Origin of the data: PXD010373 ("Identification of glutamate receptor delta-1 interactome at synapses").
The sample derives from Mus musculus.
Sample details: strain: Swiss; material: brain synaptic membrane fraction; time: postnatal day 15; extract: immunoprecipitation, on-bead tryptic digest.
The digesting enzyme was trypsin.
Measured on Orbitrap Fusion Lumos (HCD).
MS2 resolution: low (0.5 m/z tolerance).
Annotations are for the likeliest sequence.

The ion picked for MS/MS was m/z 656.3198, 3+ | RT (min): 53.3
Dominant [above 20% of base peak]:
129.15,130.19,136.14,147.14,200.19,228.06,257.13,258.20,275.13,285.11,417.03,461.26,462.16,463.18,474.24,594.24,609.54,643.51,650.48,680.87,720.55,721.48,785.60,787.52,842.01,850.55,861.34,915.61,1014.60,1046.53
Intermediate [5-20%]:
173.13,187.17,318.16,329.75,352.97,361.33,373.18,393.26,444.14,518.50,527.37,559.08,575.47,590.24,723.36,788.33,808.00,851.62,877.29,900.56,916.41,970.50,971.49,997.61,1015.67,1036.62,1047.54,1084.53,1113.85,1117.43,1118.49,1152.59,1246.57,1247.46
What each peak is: 147.14 [y1+], 393.26 [y3+], 721.48 [y6+], 361.33 [y6++], 850.55 [y7+], 461.26 [y8++], 1036.62 [y9+], 785.60 [y14++], 842.01 [y15++], 915.61 [y16++], 285.11 [b2+], 527.37 [b4+], 1046.53 [b9+], 1117.43 [b10+], 559.08 [b10++], 1246.57 [b11+], 861.34 [b15++], 129.15 [y1-H2O+], 228.06 [y2-H2O+], 257.13 [a2+], 650.48 [parent-H2O+++], 1047.54 [b9+ 13C], 1118.49 [b10+ 13C], 1247.46 [b11+ 13C]
Assignment: HFLEDSSDDAELSKFVK
Assignment confidence: 99%
PTMs: none
Formula: C87H131N21O31
Monoisotopic mass: 1965.9320 Da
Precursor mass error: +2.8 ppm
Share of listed intensity explained: 42%
Cleavages seen: 11 of 16
Observed mass: 1965.938 Da